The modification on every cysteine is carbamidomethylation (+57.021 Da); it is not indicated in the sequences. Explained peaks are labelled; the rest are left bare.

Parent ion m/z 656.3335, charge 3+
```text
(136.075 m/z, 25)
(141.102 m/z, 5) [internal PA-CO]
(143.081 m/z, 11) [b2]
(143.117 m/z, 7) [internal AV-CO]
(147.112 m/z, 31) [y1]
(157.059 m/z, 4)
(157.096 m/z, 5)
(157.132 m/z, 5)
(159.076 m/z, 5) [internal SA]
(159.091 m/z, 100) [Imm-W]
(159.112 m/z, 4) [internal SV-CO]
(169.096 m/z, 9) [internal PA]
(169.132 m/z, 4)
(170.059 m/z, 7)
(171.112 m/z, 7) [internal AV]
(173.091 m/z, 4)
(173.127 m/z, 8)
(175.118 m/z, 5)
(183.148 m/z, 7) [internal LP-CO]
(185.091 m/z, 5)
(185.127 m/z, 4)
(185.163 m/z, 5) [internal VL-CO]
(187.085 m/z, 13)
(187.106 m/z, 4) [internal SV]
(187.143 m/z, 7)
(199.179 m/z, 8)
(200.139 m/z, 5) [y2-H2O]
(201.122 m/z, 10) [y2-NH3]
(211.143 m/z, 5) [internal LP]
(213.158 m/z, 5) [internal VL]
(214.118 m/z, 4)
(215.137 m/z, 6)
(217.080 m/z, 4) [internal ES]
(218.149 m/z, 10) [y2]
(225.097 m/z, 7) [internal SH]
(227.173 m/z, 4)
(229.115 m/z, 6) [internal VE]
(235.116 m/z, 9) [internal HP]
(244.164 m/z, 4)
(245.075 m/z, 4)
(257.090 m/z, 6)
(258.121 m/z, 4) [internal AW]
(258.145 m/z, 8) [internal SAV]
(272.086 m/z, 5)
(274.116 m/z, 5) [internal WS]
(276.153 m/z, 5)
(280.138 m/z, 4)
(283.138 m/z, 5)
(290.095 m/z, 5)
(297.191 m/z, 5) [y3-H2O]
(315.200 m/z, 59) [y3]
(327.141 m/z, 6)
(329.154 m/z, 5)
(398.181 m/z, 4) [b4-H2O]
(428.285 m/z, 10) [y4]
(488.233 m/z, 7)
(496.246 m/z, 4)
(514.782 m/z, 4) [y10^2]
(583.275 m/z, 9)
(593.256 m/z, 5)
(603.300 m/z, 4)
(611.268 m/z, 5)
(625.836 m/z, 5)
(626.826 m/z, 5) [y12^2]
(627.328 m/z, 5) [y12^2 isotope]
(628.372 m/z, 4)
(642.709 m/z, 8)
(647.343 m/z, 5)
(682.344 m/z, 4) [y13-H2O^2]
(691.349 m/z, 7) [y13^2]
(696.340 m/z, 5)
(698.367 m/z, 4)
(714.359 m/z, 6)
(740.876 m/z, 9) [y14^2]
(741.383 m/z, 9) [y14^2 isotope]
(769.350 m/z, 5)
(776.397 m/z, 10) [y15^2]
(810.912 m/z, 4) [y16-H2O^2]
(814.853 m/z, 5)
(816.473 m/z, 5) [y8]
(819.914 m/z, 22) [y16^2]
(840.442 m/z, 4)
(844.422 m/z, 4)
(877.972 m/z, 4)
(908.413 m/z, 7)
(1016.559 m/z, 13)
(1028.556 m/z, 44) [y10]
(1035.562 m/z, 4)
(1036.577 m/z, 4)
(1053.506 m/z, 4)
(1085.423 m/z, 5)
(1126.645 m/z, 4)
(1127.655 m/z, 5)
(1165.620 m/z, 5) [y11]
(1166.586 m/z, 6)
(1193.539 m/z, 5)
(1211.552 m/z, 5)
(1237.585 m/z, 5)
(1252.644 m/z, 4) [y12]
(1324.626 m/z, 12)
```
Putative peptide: AAWSAVESHPDTTSVLPAK
Reliability: 0.99
PTMs: none
Molecular formula: C87H135N23O29
Mass error: -0.5 ppm

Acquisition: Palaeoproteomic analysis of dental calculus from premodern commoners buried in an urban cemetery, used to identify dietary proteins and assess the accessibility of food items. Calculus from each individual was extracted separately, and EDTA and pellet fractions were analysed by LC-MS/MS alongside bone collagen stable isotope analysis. Experimental condition: organism: Homo sapiens; material: dental calculus (archaeological). Proteolysis: trypsin. Mass spectrometer Q Exactive Plus, fragmentation HCD.